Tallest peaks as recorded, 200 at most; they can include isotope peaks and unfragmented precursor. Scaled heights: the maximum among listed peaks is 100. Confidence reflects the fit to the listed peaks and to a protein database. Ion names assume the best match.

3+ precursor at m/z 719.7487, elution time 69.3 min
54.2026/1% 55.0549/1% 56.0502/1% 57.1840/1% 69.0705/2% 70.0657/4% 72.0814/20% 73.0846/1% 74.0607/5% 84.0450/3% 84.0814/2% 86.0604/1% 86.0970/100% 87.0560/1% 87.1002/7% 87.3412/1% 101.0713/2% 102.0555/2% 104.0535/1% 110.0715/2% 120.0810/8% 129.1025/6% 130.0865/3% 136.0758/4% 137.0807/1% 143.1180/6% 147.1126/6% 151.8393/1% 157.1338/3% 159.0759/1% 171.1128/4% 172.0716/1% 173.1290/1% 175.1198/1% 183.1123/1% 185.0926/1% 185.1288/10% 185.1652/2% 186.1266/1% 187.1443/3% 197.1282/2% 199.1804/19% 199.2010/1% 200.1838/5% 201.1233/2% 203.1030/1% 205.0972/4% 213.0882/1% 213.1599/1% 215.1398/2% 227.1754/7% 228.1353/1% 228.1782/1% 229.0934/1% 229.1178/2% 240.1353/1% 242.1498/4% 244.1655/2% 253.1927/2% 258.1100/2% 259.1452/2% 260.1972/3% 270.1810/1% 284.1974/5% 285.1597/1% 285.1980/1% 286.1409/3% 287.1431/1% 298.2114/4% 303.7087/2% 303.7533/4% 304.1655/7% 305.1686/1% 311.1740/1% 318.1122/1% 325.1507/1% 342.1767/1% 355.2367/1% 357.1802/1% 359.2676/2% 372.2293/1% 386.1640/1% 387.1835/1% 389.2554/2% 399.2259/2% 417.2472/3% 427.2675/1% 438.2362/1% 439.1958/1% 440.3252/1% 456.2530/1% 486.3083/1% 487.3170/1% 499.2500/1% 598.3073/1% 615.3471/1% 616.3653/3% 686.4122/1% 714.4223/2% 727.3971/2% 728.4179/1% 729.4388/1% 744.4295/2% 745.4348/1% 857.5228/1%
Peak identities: immonium V at 72.0814 | immonium V 13C at 73.0846 | y_1++ at 74.0607 | immonium E-H2O at 84.0450 | immonium K-NH3 at 84.0814 | immonium L/I at 86.0970 | immonium N at 87.0560 | immonium L/I 13C at 87.1002 | immonium Q at 101.0713 | immonium E at 102.0555 | immonium F at 120.0810 | y_1-H2O at 129.1025 | y_1-NH3 at 130.0865 | int LG-CO at 143.1180 | y_1 at 147.1126 | int LG at 171.1128 | int GN at 172.0716 | int TT-H2O at 185.0926 | int VI-CO at 185.1652 | int LT-CO at 187.1443 | int LT-H2O at 197.1282 | int IL-CO at 199.1804 | int IL-CO 13C at 200.1838 | int TT at 203.1030 | b_2 at 205.0972 | int VI at 213.1599 | int LT at 215.1398 | int IL at 227.1754 | int QV at 228.1353 | int IL 13C at 228.1782 | int GNG at 229.0934 | int IQ at 242.1498 | y_4++ at 244.1655 | int QE at 258.1100 | y_2 at 260.1972 | int GVI at 270.1810 | int ILG at 284.1974 | int ILG 13C at 285.1980 | b_3 at 304.1655 | b_3 13C at 305.1686 | int LGNG at 342.1767 | y_3 at 359.2676 | int QEQ at 386.1640 | a_4 at 389.2554 | b_4 at 417.2472 | int IQEQ at 499.2500 | y_5 at 616.3653 | y_6-NH3 at 727.3971 | y_6 at 744.4295 | y_6 13C at 745.4348
Proposed sequence: FGVILGNGIGGLTTIQEQVIK
ID confidence: 90%
Could also be: none
Mods: none; Formula: C98H165N25O29; Theoretical neutral mass: 2156.2205 Da; Precursor error: +1.7 ppm; Bonds covered: 9 of 20; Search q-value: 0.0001; Observed mass: 2156.224 Da; Residues whose order the peaks leave open: F1-G2, L5-I15

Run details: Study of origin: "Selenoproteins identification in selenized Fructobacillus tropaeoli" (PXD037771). Taxonomy: Fructobacillus tropaeoli. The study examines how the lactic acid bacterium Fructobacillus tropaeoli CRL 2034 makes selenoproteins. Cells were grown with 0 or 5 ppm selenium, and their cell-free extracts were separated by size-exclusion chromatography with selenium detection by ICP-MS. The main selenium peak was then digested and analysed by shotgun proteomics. Recorded for this sample: strain: CRL 2034; material: cell-free extract; medium: MRSf; time: 24 h growth; extract: size-exclusion chromatography selenium peak fraction, trypsin digest. Digestion enzyme: trypsin. Which instrument and fragmentation? Q Exactive HF and HCD.